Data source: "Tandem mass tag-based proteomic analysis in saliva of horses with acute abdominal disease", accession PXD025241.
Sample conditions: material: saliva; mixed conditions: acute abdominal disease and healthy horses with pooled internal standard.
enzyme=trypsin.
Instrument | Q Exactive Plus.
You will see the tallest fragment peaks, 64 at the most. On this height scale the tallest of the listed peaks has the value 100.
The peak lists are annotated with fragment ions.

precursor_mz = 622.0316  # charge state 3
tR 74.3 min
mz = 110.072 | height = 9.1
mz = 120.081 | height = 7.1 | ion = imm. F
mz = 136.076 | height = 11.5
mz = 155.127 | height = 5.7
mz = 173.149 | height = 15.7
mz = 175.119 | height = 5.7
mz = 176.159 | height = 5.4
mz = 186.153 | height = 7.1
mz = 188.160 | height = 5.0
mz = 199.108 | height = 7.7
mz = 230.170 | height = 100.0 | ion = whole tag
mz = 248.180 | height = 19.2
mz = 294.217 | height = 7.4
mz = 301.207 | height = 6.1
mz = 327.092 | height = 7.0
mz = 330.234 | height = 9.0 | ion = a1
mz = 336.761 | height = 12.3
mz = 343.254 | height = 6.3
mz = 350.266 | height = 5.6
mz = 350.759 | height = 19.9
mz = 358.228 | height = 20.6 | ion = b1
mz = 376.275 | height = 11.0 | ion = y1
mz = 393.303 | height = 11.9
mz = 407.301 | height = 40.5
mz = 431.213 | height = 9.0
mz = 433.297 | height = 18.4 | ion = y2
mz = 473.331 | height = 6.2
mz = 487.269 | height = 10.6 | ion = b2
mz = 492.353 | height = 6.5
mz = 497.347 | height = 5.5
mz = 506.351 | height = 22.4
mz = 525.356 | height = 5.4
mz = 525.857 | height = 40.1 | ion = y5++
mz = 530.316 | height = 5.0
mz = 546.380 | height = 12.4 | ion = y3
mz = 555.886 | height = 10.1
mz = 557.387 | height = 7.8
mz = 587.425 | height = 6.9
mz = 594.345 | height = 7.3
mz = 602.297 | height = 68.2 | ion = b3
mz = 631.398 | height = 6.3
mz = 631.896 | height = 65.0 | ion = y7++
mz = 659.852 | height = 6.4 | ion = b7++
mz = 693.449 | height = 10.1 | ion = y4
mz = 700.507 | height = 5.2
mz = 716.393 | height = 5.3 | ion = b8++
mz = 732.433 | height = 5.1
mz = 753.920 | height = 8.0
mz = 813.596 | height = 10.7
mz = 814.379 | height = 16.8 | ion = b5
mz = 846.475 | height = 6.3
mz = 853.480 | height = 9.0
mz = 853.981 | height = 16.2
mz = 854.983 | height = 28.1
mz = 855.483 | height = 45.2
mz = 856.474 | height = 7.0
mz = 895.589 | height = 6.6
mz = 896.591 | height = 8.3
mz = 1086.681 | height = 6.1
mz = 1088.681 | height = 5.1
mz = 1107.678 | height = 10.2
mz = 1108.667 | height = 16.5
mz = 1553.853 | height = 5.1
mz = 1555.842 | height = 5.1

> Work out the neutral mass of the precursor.
The neutral mass is 1863.073 Da, from (m/z − 1.00728) × 3.

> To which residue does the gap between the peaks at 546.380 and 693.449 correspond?
The spacing of 147.069 matches phenylalanine (F), whose residue mass is 147.068.

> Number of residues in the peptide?
It has 10 residues.

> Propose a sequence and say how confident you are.
- (+229.16)-QEDPDK(+229.16)FLGK(+229.16)	99%

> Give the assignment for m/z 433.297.
m/z 433.297, ion y2, the last 2 residues (GK), charge 1+.

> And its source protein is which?
Albumin (ALB, P35747), residues 151 to 160; the same sequence is also encoded elsewhere (other genes: 1).

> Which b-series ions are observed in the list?
b1, b2, b3, b5, b7 and b8.

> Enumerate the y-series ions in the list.
y1, y2, y3, y4, y5 and y7.